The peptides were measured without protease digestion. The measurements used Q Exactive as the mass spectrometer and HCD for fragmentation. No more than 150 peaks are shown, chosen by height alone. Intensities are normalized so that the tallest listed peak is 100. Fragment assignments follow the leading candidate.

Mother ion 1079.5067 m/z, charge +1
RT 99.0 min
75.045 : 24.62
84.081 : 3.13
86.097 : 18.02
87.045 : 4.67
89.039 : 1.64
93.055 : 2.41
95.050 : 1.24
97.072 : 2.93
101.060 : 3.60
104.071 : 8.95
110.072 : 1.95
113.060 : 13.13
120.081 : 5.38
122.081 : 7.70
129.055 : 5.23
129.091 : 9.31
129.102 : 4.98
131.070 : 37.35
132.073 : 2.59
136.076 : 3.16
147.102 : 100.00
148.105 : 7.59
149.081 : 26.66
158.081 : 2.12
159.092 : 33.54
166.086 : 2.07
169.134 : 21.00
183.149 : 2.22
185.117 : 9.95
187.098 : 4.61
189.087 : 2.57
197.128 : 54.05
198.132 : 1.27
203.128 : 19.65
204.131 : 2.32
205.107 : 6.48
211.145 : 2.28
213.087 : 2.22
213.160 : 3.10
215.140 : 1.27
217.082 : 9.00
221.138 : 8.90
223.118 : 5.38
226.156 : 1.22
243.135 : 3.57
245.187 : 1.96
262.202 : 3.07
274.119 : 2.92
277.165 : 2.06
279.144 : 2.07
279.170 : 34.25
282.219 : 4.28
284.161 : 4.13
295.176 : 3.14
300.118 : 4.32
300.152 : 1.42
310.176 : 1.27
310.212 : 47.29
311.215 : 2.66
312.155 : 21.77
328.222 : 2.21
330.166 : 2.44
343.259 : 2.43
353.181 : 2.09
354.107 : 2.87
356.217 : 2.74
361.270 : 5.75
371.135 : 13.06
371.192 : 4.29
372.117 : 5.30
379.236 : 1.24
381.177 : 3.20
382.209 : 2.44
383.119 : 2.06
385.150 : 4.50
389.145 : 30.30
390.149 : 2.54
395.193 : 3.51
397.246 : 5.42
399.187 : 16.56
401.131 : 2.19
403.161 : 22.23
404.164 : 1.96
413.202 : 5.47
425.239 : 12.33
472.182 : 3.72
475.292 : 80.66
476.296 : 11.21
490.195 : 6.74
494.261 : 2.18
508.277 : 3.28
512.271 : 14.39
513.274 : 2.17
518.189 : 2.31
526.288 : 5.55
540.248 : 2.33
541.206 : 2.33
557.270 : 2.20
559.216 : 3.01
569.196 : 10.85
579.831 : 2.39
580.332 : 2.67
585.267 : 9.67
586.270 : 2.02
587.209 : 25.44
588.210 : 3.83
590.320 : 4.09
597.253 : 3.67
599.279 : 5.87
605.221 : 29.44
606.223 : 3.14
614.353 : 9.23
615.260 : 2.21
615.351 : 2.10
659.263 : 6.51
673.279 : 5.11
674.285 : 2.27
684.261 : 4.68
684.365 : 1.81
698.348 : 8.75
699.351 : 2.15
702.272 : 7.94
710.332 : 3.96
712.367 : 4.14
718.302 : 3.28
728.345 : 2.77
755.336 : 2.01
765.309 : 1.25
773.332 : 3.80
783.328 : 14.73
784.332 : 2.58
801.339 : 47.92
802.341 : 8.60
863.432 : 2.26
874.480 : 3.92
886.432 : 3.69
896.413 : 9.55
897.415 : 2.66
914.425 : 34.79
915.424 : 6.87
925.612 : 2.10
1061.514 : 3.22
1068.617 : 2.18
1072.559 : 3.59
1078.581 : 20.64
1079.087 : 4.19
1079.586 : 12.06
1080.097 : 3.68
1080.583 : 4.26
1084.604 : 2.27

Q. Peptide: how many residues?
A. Length: 9 residues.

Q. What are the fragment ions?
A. 166.09 y1+, 279.17 y2+, 475.29 y4+, 590.32 y5+, 863.43 y7+, 217.08 b2+, 403.16 b3+, 490.20 b4+, 605.22 b5+, 702.27 b6+, 801.34 b7+, 914.43 b8+, 472.18 b4-H2O+, 587.21 b5-H2O+, 684.26 b6-H2O+, 783.33 b7-H2O+, 896.41 b8-H2O+, 189.09 a2+, 886.43 a8+, 300.12 internal SDP, 310.21 internal PVI, 312.16 internal DPV, 371.14 internal WSD-H2O, 389.15 internal WSD, 399.19 internal SDPV, 425.24 internal DPVI, 518.19 internal EWSD, 86.10 imm(L/I), 120.08 imm(F), 159.09 imm(W), 311.22 internal PVI M+1, 390.15 internal WSD M+1, 404.16 b3+ M+1, 476.30 y4+ M+1, 588.21 b5-H2O+ M+1, 606.22 b5+ M+1, 784.33 b7-H2O+ M+1, 802.34 b7+ M+1, 897.42 b8-H2O+ M+1, 915.42 b8+ M+1

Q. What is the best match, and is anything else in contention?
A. SEWSDPVIF, 99%

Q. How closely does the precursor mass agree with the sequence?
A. +2.1 ppm, based on a calculated m/z of 1079.5044.

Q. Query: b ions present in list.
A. b2, b3, b4, b5, b6, b7 and b8.

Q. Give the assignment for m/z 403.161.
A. The identity of the m/z 403.161 peak is b3+: the first 3 residues (SEW), charge 1+.

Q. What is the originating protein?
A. Interleukin-21 receptor (IL21R, Q9HBE5), residues 215 to 223.